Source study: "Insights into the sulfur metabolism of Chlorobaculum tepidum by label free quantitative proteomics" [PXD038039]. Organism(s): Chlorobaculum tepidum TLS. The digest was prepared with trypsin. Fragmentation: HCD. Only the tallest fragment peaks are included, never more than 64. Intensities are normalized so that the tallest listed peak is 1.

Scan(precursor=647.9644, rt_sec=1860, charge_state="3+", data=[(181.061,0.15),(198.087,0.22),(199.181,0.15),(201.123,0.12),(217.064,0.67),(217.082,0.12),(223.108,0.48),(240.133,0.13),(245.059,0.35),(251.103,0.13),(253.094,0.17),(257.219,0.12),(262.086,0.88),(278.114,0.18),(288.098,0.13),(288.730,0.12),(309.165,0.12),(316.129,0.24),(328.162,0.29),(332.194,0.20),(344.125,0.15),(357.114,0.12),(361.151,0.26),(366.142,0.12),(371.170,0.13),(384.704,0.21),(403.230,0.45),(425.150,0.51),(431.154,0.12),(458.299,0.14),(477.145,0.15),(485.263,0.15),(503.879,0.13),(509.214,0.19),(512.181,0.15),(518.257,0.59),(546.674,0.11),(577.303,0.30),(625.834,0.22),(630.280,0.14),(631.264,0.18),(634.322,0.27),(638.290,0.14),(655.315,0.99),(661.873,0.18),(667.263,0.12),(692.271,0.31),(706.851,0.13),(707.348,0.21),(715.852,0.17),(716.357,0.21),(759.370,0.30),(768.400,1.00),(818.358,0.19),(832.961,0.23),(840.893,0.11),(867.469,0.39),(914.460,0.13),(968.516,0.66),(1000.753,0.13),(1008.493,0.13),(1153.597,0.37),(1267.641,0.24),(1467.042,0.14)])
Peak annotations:
y3 332.19
y4 403.23
y5 518.26
y6 655.32
y6²⁺ 328.16
y7 768.40
y7²⁺ 384.70
y8 867.47
y9 968.52
y11 1153.60
y11²⁺ 577.30
y12 1267.64
y12²⁺ 634.32
y13²⁺ 715.85
y14²⁺ 759.37
b2 262.09
b3 425.15
b4 512.18
y6-NH3 638.29
y13-H2O²⁺ 706.85
y13-NH3²⁺ 707.35
b2-CH4SO 198.09
b2-NH3 245.06
b3-CH4SO 361.15
int(TV) 201.12
int(YS-CO) 223.11
int(YS) 251.10
int(HD) 253.09
int(NY) 278.11
y13²⁺ M+1 716.36
Possible identities:
1) M(ox)NYSYNGQTVLHDAGQK | firm, 99%
PTMs: oxidation on M1 | Monoisotopic mass: 1940.8687 Da | Mass error: +1.4 ppm | Intensity explained: 65% | Bonds covered: 12 of 16 | Protein: Phytoene desaturase (CT1386, Q8KCM8) | Position in protein: 1-17 | Species: Chlorobaculum tepidum | Order not fixed by the main ion series: M1-N2, G7-Q8, G15-K17